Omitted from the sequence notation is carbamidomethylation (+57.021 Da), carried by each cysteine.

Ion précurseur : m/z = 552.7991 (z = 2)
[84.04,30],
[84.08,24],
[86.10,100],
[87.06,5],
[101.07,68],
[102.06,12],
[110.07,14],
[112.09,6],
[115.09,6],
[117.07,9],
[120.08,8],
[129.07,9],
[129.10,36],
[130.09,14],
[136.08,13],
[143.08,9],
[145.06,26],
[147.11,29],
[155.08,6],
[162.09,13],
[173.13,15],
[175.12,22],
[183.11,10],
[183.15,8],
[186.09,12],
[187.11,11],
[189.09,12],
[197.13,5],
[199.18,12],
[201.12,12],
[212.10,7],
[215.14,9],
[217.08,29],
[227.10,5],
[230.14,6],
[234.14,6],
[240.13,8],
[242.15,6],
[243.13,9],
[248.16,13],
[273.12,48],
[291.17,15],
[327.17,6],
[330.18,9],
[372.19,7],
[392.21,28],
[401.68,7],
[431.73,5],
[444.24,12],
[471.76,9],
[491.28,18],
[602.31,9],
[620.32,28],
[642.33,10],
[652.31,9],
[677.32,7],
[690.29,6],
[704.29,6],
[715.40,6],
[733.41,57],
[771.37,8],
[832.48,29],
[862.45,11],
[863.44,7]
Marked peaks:
- 147.11: y1 +K
- 234.14: y2 +S
- 291.17: y3 +G
- 392.21: y4 +T
- 491.28: y5 +V
- 620.32: y6 +E
- 733.41: y7 +L
- 832.48: y8 +V
- 145.06: b2 +SG
- 273.12: b3 +Q
- 372.19: b4 +V
- 129.10: y1-18
- 130.09: y1-17
- 602.31: y6-18
- 715.40: y7-18
- 471.76: y9-18(2+)
- 117.07: a2
- 173.13: int. VT-28
- 183.11: int. VT-18
- 186.09: int. GQ
- 201.12: int. VT
- 215.14: int. LE-28
- 243.13: int. LE
- 84.04: imm E-18
- 84.08: imm K-17
- 86.10: imm L/I
- 101.07: imm Q
- 102.06: imm E
Top hit: SGQVLEVTGSK
How sure: secure, 99%
Runners-up: none in contention
PTMs: none; Theoretical neutral mass: 1103.5823 Da; Precursor mass error: +1.3 ppm; Matched intensity: 67%; Bond coverage: 9 of 10; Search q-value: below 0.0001; Source protein: Vacuolar proton pump subunit B (atp6v1b2, Q8QHA6); Taxon: Danio rerio; Order taken from the database: S1-G2

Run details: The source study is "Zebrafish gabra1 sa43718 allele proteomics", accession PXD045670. The material is from Danio rerio. Recorded for this sample: material: whole brain homogenate. enzyme=trypsin. The instrument was Q Exactive.